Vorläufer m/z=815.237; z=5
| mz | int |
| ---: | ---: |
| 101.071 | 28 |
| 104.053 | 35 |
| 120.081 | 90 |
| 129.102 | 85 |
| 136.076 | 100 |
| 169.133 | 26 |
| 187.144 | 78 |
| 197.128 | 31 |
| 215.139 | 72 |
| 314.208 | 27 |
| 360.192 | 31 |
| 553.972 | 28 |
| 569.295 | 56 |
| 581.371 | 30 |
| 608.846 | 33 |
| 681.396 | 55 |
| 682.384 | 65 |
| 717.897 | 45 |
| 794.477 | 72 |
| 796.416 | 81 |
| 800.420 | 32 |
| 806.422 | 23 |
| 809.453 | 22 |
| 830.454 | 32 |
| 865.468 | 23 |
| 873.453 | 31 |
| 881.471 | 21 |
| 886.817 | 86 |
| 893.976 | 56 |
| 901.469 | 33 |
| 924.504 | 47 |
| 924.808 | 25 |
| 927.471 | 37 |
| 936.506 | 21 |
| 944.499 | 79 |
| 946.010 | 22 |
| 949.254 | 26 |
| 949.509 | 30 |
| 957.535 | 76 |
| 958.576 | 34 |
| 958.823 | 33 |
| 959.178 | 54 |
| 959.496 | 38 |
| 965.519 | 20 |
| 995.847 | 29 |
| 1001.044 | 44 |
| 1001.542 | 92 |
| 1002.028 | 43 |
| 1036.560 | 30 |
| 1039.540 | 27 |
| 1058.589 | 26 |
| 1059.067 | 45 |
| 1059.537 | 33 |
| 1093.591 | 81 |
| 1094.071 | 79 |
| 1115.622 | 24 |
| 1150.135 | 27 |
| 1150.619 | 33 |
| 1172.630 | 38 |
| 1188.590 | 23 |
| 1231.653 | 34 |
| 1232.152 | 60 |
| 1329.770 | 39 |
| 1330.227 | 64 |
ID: KNLPEVLYLQGEAYLKQNELDKALINFMNITGTYK - fairly confident, 90%
PTMs: none | Monoisotopic mass: 4071.1391 Da | Intensity explained: 35% | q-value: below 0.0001 | Protein: Tetratricopeptide TPR_2 repeat protein (Amuc_0544, B2UP12) | Residues: 941-975 | Taxon: Akkermansia muciniphila
Annotation: imm Q (101.071) | imm M (104.053) | imm F (120.081) | y1-H2O (129.102) | imm Y (136.076) | y5 (569.295) | b6 (681.396) | y6 (682.384) | b7 (794.477) | y7 (796.416) | b23^3+ (886.817) | b24^3+ (924.504) | y8 (927.471) | b8 (957.535) | y25^3+ (958.823) | b20^2+ (1172.630) | y10 (1188.590)

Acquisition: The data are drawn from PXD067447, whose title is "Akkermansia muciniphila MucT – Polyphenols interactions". Origin (species): Akkermansia muciniphila ATCC BAA-835. The sample: strain: MucT (ATCC BAA-835); material: cells; medium: basal medium; treatment: vehicle control; time: 21 h. Proteolysis: trypsin. Instrument: Orbitrap Exploris 480; fragmentation: HCD.